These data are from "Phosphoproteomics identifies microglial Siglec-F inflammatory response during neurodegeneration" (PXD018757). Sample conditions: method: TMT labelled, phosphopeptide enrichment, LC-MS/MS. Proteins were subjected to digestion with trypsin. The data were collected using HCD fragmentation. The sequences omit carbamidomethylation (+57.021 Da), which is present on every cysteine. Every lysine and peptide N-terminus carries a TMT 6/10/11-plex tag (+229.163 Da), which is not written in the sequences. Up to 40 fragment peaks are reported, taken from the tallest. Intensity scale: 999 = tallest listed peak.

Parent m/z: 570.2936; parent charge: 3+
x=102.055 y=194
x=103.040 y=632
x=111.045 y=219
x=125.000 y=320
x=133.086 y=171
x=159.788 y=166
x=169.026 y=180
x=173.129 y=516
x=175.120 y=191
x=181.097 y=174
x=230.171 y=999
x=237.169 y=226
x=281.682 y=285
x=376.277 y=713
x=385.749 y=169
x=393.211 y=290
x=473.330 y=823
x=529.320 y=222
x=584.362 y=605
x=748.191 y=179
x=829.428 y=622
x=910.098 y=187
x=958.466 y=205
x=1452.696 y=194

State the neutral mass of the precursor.
M = (m/z − 1.00728) × 3 = 1707.859 Da.

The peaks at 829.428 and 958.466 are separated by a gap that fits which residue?
The match is glutamate (E): gap 129.038, residue mass 129.043.

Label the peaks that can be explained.
- 376.28: y1
- 473.33: y2
- 237.17: y2(2+)
- 529.32: b3
- 829.43: b6
- 958.47: b7
- 102.06: immonium E
- 230.17: cleaved tag

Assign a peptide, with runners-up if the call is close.
LEGQGDEPT[Phospho]PK
Conf.: confident

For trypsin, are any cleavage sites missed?
No site was missed.